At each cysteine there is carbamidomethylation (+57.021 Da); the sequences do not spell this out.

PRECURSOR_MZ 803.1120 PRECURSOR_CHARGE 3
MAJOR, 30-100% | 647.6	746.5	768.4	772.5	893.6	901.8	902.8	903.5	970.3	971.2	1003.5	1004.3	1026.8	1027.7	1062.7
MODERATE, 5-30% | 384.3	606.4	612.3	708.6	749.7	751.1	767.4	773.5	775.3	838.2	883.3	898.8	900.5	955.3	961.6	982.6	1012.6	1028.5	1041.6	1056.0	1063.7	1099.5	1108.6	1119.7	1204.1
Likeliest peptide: AVLALHQDLFSLAQQCIDK(+4.03)AR(+6.02), probability 0.99
Mods: a SILAC label on K19 and a heavy SILAC label on R21; Elemental formula: C99[13C]6H169[2H]4N31O31S; Theoretical neutral mass: 2406.3087 Da; Precursor mass error: +2.3 ppm; Explained intensity: 42%; Cleavages seen: 14 of 20; Observed mass: 2406.314 Da; Residues the ladder does not order: A1-V2, D8-L9, S11-L12, A13-Q14, K19-R21
Identified fragments: 384.3 y3, 612.3 y5, 647.6 y16^3, 746.5 y19^3, 772.5 y6, 838.2 y14^2, 898.8 b16^2, 900.5 y7, 901.8 y15^2, 955.3 b17^2, 961.6 b9, 970.3 y16^2, 1003.5 b18-18^2, 1012.6 b18^2, 1026.8 y17^2, 1062.7 y18^2, 1099.5 y9, 1108.6 b10

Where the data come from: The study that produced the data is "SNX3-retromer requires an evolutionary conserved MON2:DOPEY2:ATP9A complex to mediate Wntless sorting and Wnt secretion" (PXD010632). The origin of the sample is Homo sapiens. The sample: strain: RPE-1; material: cell lysate; extract: GFP nanotrap immunoprecipitation; silac channels: GFP (light), GFP-SNX3 (medium), GFP-SNX12 (heavy). The peptides come from proteins digested with trypsin. For these measurements the instrument was LTQ Orbitrap Velos and fragmentation was done by CID. Fragment m/z values are accurate only to about 0.5.